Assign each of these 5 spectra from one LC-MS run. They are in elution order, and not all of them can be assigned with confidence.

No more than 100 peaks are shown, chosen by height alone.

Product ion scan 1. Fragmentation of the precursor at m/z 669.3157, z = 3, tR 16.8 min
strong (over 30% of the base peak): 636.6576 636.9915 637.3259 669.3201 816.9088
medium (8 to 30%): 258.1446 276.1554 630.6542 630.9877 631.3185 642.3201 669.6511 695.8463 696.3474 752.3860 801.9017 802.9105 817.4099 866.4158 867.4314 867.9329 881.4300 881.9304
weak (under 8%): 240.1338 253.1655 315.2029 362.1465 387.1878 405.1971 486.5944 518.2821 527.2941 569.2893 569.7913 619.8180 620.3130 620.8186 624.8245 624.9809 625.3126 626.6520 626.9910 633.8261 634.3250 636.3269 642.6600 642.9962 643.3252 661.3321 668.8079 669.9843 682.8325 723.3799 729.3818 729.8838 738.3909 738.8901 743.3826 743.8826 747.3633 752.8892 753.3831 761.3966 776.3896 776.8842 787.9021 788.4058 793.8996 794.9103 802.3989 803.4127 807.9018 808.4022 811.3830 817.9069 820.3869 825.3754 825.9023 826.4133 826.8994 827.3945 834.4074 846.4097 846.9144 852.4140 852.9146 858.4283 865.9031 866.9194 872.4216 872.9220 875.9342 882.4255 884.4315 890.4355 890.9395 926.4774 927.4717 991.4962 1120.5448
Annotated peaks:
y2	276.1554
y3	405.1971
y4	518.2821
b4	527.2941
b5	642.3201
b7	827.3945
b8	884.4315
b10(2+)	569.2893
b12(2+)	661.3321
b15(2+)	865.9031
y2-H2O	258.1446
y3-H2O	387.1878
y12-H3PO4(2+)	633.8261
b2-NH3	253.1655
b8-H2O	866.4158
b10-NH3	1120.5448
b13-H3PO4(2+)	695.8463
b14-H3PO4(2+)	752.3860
b15-H3PO4(2+)	816.9088
b16-H3PO4(2+)	881.4300
parent-H3PO4(3+)	636.6576
parent(3+)	669.3201
b10(2+) isotope	569.7913
y12-H3PO4(2+) isotope	634.3250
parent-H3PO4(3+) isotope	636.9915
parent-H3PO4(3+) 2nd isotope	637.3259
b5 isotope	643.3252
parent(3+) isotope	669.6511
parent(3+) 2nd isotope	669.9843
b13-H3PO4(2+) isotope	696.3474
b14-H3PO4(2+) isotope	752.8892
b15-H3PO4(2+) isotope	817.4099
b15-H3PO4(2+) 2nd isotope	817.9069
b16-H3PO4(2+) isotope	881.9304
b16-H3PO4(2+) 2nd isotope	882.4255
Assignment: IRQEDGQGPRPSS[+79.9663]IEEK, probability 90%; IRQEDGQGPRPS[+79.9663]SIEEK, probability 10%
The fragments leave the site open.
Mods: phosphorylation on S13
Calculated monoisotopic mass: 2004.9266 Da
Bond coverage: 9 of 16
Protein: Caskin-1 (Caskin1, Q6P9K8)
Neutral mass: 2004.925 Da

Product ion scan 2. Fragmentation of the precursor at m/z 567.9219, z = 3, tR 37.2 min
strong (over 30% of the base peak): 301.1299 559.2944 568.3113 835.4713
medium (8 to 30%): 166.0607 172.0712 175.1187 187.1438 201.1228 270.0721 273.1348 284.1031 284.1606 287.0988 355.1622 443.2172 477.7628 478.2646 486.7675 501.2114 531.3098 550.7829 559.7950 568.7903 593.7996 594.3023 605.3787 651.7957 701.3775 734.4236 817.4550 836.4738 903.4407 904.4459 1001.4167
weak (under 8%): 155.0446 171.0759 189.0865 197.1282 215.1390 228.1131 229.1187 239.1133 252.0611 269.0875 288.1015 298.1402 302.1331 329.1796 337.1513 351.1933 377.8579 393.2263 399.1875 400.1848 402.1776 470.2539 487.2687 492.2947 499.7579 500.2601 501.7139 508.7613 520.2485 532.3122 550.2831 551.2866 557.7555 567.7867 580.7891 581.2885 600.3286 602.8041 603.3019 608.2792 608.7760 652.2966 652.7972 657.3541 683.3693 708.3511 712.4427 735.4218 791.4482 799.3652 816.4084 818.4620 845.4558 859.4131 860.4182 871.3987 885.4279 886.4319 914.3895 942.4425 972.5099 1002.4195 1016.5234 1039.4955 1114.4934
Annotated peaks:
y1	175.1187
y4	531.3098
y6	799.3652
y7	914.3895
y8	1001.4167
y8(2+)	501.2114
y9	1114.4934
y9(2+)	557.7555
y10(2+)	608.2792
y11(2+)	651.7957
b2	172.0712
b3	287.0988
b4	400.1848
y5-H3PO4	600.3286
y6-H3PO4	701.3775
y6-H3PO4(2+)	351.1933
y7-H3PO4	816.4084
y8-H3PO4	903.4407
y9-H3PO4	1016.5234
y9-H3PO4(2+)	508.7613
y10-H3PO4(2+)	559.2944
y11-H3PO4(2+)	602.8041
b2-NH3	155.0446
b3-H2O	269.0875
b3-NH3	270.0721
b3 isotope	288.1015
y8(2+) isotope	501.7139
y4 isotope	532.3122
y10-H3PO4(2+) isotope	559.7950
y11-H3PO4(2+) isotope	603.3019
y10(2+) isotope	608.7760
y11(2+) isotope	652.2966
y11(2+) 2nd isotope	652.7972
y8-H3PO4 isotope	904.4459
y8 isotope	1002.4195
Assignment: GNDLSTISDTS[+79.9663]PMKR, probability 98%
Mods: phosphorylation on S11
Calculated monoisotopic mass: 1700.7441 Da
Bond coverage: 10 of 14
Protein: Voltage-dependent P/Q-type calcium channel subunit alpha-1A (Cacna1a, P97445)
Neutral mass: 1700.744 Da
Likely co-fragmented peptide: YHTEIVFAR (2+, m/z 568.30): b2 301.1299, y3 393.2263, b3 402.1776, y4 492.2947, y5 605.3787, y6 734.4236, y7 835.4713

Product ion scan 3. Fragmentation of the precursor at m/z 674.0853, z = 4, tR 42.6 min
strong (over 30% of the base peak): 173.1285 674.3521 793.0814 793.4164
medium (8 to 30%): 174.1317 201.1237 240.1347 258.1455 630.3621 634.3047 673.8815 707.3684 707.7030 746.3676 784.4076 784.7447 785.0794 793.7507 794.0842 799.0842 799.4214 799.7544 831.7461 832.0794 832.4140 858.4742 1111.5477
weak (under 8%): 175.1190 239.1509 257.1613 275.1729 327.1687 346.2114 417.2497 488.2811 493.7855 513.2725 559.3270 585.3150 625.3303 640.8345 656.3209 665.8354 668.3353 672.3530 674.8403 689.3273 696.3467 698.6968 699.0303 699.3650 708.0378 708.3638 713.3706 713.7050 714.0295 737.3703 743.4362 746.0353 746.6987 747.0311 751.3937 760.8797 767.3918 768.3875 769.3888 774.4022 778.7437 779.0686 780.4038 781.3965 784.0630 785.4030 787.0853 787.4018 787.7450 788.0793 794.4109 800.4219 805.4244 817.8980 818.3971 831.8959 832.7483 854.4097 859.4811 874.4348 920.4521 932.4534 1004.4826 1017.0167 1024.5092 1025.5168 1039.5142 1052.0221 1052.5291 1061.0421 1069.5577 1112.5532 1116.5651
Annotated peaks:
y2	275.1729
y3	346.2114
y4	417.2497
y5	488.2811
y6	559.3270
y7	630.3621
y8	743.4362
y9	858.4742
y10(2+)	493.7855
y21(3+)	746.0353
y24(3+)	831.7461
b2	201.1237
b3	258.1455
y2-H2O	257.1613
y17-NH3(2+)	854.4097
y21-H3PO4(2+)	1069.5577
b3-H2O	240.1347
b4-H2O	327.1687
a2	173.1285
a2 isotope	174.1317
y21(3+) isotope	746.3676
y21(3+) 2nd isotope	746.6987
y21(3+) 3rd isotope	747.0311
y24(3+) isotope	832.0794
y24(3+) 2nd isotope	832.4140
y24(3+) 3rd isotope	832.7483
y9 isotope	859.4811
Assignment: SIGSLPEREPSAS[+79.9663]TSQKDLAAAAAQK, probability 30%; SIGSLPEREPS[+79.9663]ASTSQKDLAAAAAQK, probability 25%; SIGSLPEREPSASTS[+79.9663]QKDLAAAAAQK, probability 25%; SIGSLPEREPSAST[+79.9663]SQKDLAAAAAQK, probability 15%
The fragments leave the site open.
Protein: G protein-regulated inducer of neurite outgrowth 1 (Gprin1, Q3UNH4)
Neutral mass: 2692.312 Da

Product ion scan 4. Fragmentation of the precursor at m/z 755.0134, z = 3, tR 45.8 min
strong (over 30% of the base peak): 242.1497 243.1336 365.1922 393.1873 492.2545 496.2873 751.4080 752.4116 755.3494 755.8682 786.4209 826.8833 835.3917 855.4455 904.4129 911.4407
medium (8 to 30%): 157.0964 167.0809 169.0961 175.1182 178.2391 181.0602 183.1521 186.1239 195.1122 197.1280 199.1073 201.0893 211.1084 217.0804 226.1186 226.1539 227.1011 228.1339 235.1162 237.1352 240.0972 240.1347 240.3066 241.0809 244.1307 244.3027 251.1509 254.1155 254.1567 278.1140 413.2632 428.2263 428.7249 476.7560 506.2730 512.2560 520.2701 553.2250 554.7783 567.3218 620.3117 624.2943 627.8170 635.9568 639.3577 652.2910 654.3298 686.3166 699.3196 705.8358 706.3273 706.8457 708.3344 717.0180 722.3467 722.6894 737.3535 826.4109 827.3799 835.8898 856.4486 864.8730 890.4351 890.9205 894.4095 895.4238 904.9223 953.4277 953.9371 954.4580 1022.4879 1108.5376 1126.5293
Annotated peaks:
y4	496.2873
y5	567.3218
y7	751.4080
y8	911.4407
y10	1126.5293
b3	413.2632
b5	639.3577
b6	786.4209
b7	953.4277
y2-H2O	242.1497
y2-NH3	243.1336
y4-NH3(2+)	240.1347
y8-NH3	894.4095
b7-H3PO4	855.4455
b7-H3PO4(2+)	428.2263
b8-H3PO4(2+)	476.7560
b9-H3PO4(2+)	520.2701
b11-H3PO4(2+)	627.8170
b15-H3PO4(2+)	835.3917
internal HVQ	365.1922
internal PSAH	393.1873
internal PSAHV	492.2545
internal PSAHVQ	620.3117
y7 isotope	752.4116
b15-H3PO4(2+) isotope	835.8898
b7-H3PO4 isotope	856.4486
Assignment: KRQPEFS[+79.9663]PSSQC[+57.0215]PSAHVQL, probability 99%
Mods: phosphorylation on S7 and carbamidomethylation on C12
Calculated monoisotopic mass: 2262.0253 Da
Bond coverage: 9 of 18
Protein: Isoform 2 of Metabotropic glutamate receptor 1 (Grm1, P97772-2)
Neutral mass: 2262.018 Da

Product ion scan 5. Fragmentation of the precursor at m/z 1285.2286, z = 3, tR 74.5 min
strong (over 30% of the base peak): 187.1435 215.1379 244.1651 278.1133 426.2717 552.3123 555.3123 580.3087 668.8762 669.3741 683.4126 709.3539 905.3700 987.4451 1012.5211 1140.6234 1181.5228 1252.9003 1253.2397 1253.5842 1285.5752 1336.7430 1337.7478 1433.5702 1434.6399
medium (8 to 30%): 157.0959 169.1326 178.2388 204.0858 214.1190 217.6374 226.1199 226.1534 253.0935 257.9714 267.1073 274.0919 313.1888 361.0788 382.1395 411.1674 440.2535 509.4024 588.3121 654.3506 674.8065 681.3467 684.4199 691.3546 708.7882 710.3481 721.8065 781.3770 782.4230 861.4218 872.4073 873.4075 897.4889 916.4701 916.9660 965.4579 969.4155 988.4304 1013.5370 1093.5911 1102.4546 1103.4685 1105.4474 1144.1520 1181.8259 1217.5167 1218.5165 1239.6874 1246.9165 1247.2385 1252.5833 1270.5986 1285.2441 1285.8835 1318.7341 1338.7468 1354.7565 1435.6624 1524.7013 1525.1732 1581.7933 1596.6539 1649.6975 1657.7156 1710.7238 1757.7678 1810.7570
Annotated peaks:
y2	244.1651
y3	411.1674
y6	781.3770
y16(2+)	965.4579
b2	215.1379
b5	580.3087
b6	709.3539
b7	872.4073
b8	987.4451
b9	1102.4546
b10	1217.5167
b12	1433.5702
b13	1596.6539
b15(2+)	905.3700
y2-H2O	226.1534
y3-H3PO4	313.1888
y3-H3PO4(2+)	157.0959
y4-H3PO4	426.2717
y5-H3PO4	555.3123
y6-H3PO4	683.4126
y8-H3PO4	897.4889
y9-H3PO4	1012.5211
y10-H3PO4	1140.6234
y11-H3PO4	1239.6874
y12-H3PO4	1336.7430
y12-H3PO4(2+)	668.8762
y16-H3PO4(2+)	916.4701
b6-H2O	691.3546
b8-H2O	969.4155
a2	187.1435
a5	552.3123
parent-H3PO4(3+)	1252.5833
internal NV	214.1190
internal DH	253.0935
internal HE	267.1073
internal YN	278.1133
internal PVKD	440.2535
y12-H3PO4(2+) isotope	669.3741
y6-H3PO4 isotope	684.4199
b7 isotope	873.4075
y16-H3PO4(2+) isotope	916.9660
b10 isotope	1218.5165
y12-H3PO4 isotope	1337.7478
y12-H3PO4 2nd isotope	1338.7468
Assignment: TLLDHEYDDDSEYNVDSYNMPVKDVDKELS[+79.9663]PK, probability 99%
Mods: phosphorylation on S30
Calculated monoisotopic mass: 3852.6601 Da
Bond coverage: 14 of 31
Protein: Clavesin-2 (Clvs2, Q8BG92)
Neutral mass: 3852.664 Da

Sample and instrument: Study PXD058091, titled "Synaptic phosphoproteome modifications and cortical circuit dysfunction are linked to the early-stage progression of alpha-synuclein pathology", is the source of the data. The sample was obtained from Mus musculus. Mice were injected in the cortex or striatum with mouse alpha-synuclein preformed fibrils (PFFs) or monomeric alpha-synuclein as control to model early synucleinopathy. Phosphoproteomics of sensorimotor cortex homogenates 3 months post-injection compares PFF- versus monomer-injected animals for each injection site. Enzymatic digestion was performed using trypsin. Measured on Orbitrap Fusion Lumos (HCD).